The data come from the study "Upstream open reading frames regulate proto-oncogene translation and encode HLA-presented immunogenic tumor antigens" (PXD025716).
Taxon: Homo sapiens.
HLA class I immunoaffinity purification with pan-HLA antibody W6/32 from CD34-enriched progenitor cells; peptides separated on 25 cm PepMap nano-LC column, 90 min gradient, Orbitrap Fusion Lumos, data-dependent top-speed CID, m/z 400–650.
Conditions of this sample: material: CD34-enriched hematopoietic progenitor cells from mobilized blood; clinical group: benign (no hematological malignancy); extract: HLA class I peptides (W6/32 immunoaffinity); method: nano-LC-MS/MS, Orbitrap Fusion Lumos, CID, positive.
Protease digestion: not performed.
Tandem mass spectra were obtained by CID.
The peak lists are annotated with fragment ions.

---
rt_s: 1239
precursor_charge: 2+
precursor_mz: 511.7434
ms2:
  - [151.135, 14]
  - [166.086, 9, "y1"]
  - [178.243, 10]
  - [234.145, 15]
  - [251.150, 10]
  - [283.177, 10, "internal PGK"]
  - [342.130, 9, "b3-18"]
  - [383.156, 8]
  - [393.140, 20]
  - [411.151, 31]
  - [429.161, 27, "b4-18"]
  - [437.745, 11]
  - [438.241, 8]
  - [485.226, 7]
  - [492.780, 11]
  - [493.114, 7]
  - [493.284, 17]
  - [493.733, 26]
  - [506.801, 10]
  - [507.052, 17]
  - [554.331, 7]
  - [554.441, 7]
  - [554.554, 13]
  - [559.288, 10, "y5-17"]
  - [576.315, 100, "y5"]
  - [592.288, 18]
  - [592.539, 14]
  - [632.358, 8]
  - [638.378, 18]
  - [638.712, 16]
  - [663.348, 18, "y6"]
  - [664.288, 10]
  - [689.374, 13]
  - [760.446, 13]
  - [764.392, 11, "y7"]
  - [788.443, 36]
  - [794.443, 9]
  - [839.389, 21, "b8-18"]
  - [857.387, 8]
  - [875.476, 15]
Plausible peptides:
1) EETSPGKQF, 99%
PTMs: none; Chemical formula: C44H67N11O17; Calculated mass: 1021.4716 Da; Mass error: +0.6 ppm; Explained intensity: 34%; Protein match: Trinucleotide repeat-containing gene 18 protein (TNRC18, O15417); Taxon: Homo sapiens; Measured neutral mass: 1021.472 Da
Likely co-fragmented peptide: ARFTGVGVSK (2+, m/z 511.29): 234.145 = y2 | 689.374 = b7 | 788.443 = b8 | 794.443 = y8 | 875.476 = b9